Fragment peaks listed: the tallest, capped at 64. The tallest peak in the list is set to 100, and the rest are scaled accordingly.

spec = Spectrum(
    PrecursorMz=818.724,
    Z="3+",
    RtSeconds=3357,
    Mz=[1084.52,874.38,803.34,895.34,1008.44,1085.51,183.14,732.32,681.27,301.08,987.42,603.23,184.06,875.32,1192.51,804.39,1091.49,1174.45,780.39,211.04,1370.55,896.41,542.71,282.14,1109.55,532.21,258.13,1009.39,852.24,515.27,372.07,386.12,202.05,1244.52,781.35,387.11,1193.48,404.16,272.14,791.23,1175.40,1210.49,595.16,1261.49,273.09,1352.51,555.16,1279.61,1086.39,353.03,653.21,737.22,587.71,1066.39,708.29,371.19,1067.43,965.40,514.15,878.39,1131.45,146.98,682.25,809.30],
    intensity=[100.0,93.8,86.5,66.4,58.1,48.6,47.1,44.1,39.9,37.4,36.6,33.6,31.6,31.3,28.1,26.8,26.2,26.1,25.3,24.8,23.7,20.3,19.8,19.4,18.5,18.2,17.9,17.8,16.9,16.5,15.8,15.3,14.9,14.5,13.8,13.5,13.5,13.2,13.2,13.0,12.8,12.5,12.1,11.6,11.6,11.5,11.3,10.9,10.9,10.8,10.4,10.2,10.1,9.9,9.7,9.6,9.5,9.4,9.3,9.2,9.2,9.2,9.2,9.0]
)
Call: [Carbamyl]-SAVAGDHVDLTTC[Carbamidomethyl]PLAAEAQQEK, 0.65
Measured neutral mass: 2453.150 Da
Marked peaks: y10 (1084.52) | y8 (874.38) | y7 (803.34) | b9 (895.34) | b10 (1008.44) | y10 13C (1085.51) | y6 (732.32) | b7 (681.27) | b3 (301.08) | y9 (987.42) | y5 (603.23) | y8 13C (875.32) | b12-H2O (1192.51) | y7 13C (804.39) | b11-H2O (1091.49) | b8 or y14++ (780.39) | b13 (1370.55) | b9 13C (896.41) | y10++ (542.71) | b11 (1109.55) | y4 (532.21) | y2-H2O (258.13) | b10 13C (1009.39) | b4 (372.07) | y3-H2O (386.12) | b2 (202.05) | y11 (1244.52) | b12-H2O 13C (1193.48) | y3 (404.16) | b15++ (791.23) | b12 (1210.49) | b13-H2O (1352.51) | b11++ (555.16) | a7 (653.21) | y1 (146.98) | b7 13C (682.25)

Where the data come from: Proteolytic enzyme: trypsin. Dissociation method: HCD. The fragment scans are low resolution (about ±0.5 m/z).